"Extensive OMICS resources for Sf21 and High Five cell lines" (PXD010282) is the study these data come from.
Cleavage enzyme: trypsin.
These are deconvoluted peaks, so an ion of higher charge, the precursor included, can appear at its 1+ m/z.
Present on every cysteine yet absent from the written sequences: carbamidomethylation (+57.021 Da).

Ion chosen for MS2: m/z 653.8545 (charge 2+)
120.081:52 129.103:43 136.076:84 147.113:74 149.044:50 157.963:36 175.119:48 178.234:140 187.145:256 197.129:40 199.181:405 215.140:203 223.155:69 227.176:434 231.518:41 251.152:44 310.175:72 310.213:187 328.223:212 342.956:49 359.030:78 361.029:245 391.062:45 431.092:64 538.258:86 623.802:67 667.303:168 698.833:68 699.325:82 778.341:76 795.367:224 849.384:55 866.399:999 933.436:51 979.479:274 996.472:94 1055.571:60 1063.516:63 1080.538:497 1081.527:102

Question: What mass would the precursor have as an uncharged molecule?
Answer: 1305.694 Da, obtained as 2 × (m/z − 1.00728).

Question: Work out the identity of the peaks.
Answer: {"y1 +K": 147.11, "y2 +Y": 310.18, "y4 +NN": 538.26, "y5 +E": 667.30, "y6 +Q": 795.37, "y7 +A": 866.40, "y8 +L": 979.48, "y9 +T": 1080.54, "b2 +LL": 227.18, "b3 +T": 328.22, "y1-18": 129.10, "y6-17": 778.34, "y7-17": 849.38, "y9-17": 1063.52, "b3-18": 310.21, "a2": 199.18, "internal LT-28": 187.15, "internal LT-18": 197.13, "internal LT": 215.14, "Y immonium": 136.08}

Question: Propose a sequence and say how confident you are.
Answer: LLTLAQENNYK - secure

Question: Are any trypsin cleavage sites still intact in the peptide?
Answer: There are none.

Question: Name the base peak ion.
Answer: mz=866.399; ion=y7; description=the last 7 residues (AQENNYK), charge 1+

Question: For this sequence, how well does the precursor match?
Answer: The deviation from the calculated m/z of 653.8537 is +1.2 ppm.

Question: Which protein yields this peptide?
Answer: Rab3 GTPase-activating protein regulatory subunit (LOC113497141, A0A7E5VW34, Trichoplusia ni), residues 635 to 645.